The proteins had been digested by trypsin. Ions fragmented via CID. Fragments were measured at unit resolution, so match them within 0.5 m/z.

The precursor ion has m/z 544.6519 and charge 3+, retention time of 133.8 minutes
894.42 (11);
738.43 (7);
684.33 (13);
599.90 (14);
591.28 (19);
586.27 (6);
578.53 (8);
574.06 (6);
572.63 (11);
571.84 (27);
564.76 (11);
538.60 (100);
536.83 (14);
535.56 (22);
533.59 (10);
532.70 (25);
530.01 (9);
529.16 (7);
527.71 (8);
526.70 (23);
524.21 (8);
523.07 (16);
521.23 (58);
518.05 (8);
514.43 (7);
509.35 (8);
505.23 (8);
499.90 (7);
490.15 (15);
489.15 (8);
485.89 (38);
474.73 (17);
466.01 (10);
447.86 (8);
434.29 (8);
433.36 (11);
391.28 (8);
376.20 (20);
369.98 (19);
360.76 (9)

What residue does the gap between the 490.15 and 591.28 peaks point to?
For a gap of 101.13, the match is threonine (T), with residue mass 101.05.

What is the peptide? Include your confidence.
{"[TMT6plex]-DLPEPLFTNK[TMT6plex]": "secure"}

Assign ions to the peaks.
y1 376.20, b5^2 391.28, b6^2 447.86, y6^2 474.73, y2 490.15, b7^2 521.23, precursor-18^3 538.60, b8^2 571.84, y3 591.28, b4 684.33, y4 738.43, b6 894.42

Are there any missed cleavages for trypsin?
None were missed.